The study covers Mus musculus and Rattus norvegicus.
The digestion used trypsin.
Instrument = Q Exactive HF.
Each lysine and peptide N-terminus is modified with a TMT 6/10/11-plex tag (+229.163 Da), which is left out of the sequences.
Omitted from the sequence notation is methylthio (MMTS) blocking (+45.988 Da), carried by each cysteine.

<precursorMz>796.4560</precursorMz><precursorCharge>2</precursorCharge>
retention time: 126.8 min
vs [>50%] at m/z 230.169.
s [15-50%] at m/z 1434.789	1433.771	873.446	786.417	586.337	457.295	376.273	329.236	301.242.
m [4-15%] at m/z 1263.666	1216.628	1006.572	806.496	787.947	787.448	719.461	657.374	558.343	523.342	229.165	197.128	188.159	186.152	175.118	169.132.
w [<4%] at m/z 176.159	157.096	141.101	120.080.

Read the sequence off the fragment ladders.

The precursor is at m/z 796.4560, its charge is 2+, and its neutral mass is 1590.897 Da.

y-ion ladder, read starting at the C-terminus, from H2O plus a proton (19.018):
y1 376.273: +357.255 = K(+229.16)
y2 523.342: +147.069 = F
y4 719.461: +196.119 = a gap (could be P + V, in either order)
y5 806.496: +87.035 = S
y7 1006.572: +200.076 = a gap (could be A + E, in either order)
y9 1263.666: +257.094 = a gap (could be E + Q, in either order)
Spacing between the final y ion and MH+: 328.24 = V with the terminal +229.16

b ladder, read from the N-terminal end, beginning with a proton (1.007):
b1 329.236: +328.229 = V with the terminal +229.16
b2 457.295: +128.059 = Q
b3 586.337: +129.042 = E
b4 657.374: +71.037 = A
b5 786.417: +129.043 = E
b6 873.446: +87.029 = S
b(n) 1216.628: +343.182 = a gap, not read here
Delta mass, final b ion to full peptide (MH+ minus water): 357.27 = K(+229.16)

Reading, N- to C-terminus: VQEAES[196.119]FK (unresolved stretches are given as masses).

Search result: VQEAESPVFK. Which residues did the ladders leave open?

196.119 = PV (calculated 196.121)
Whole peptide: calculated 1590.902 Da, measured 1590.897.

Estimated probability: 0.99
Marked peaks:
imm F	120.080
internal PV-CO	169.132
internal PV	197.128
cleaved tag	230.169
a1+	301.242
b1+	329.236
y1+	376.273
b2+	457.295
y2+	523.342
a3+	558.343
b3+	586.337
b4+	657.374
y4+	719.461
b5+	786.417
precursor-H2O++	787.448
precursor-NH3++	787.947
y5+	806.496
b6+	873.446
y7+	1006.572
b9+	1216.628
y9+	1263.666